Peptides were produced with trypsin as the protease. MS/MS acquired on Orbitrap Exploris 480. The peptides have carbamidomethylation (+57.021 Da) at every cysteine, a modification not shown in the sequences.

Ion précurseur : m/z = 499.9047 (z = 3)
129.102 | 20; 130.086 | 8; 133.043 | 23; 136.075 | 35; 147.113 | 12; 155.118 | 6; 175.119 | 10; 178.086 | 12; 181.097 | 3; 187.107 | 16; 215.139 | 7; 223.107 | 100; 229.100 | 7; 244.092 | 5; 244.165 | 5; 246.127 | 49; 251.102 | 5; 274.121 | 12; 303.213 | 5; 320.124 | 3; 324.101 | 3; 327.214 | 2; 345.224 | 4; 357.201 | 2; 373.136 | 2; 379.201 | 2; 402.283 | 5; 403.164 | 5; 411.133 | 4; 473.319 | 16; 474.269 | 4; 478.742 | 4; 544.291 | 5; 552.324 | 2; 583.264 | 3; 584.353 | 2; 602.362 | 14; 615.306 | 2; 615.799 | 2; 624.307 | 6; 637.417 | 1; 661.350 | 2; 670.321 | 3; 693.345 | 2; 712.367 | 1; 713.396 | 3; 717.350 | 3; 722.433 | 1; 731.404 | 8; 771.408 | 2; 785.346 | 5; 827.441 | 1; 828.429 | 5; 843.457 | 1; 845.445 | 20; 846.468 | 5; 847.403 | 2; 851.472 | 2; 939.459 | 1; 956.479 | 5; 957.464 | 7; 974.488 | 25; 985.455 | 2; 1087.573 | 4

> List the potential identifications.
SYCLENEEAVRK
Estimated confidence: high, 99%

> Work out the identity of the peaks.
- 147.11: y1
- 303.21: y2
- 402.28: y3
- 473.32: y4
- 602.36: y5
- 731.40: y6
- 845.45: y7
- 974.49: y8
- 1087.57: y9
- 544.29: y9^2+
- 624.31: y10^2+
- 251.10: b2
- 411.13: b3
- 129.10: y1-18
- 130.09: y1-17
- 584.35: y5-18
- 713.40: y6-18
- 357.20: y6-18^2+
- 827.44: y7-18
- 956.48: y8-18
- 957.46: y8-17
- 478.74: y8-18^2+
- 615.31: y10-18^2+
- 223.11: a2
- 244.09: internal EN
- 246.13: internal CL-28
- 274.12: internal CL
- 324.10: internal YC
- 327.21: internal AVR
- 373.14: internal ENE
- 403.16: internal CLE
- 133.04: imm. C(cam)
- 136.08: imm. Y

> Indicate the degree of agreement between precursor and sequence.
The expected m/z is 499.9049, making the error -0.4 ppm.

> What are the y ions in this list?
y1, y2, y3, y4, y5, y6, y7, y8, y9 and y10.

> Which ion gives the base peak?
For m/z 223.107, the assignment is a2: the first 2 residues (SY), charge 1+, minus CO.